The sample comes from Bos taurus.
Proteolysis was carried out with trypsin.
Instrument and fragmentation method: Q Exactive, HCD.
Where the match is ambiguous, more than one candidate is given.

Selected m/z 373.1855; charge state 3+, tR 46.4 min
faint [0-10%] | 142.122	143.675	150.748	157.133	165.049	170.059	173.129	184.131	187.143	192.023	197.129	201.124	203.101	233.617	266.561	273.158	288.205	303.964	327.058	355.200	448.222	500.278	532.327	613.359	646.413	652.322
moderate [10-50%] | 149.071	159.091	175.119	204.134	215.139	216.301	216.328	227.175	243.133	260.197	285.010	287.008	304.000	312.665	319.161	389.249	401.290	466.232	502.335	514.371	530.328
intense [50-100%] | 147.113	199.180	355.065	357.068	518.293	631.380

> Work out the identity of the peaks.
| m/z | ion |
|---|---|
| 147.113 | y1 |
| 157.133 | a2 |
| 159.091 | immonium W |
| 204.134 | y2 |
| 233.617 | y4²⁺ |
| 319.161 | y3 |
| 448.222 | y4-H2O |
| 652.322 | b6 |

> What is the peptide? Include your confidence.
ALHGSWFDGK
Estimated confidence: very strong, 99%
Could also be: none found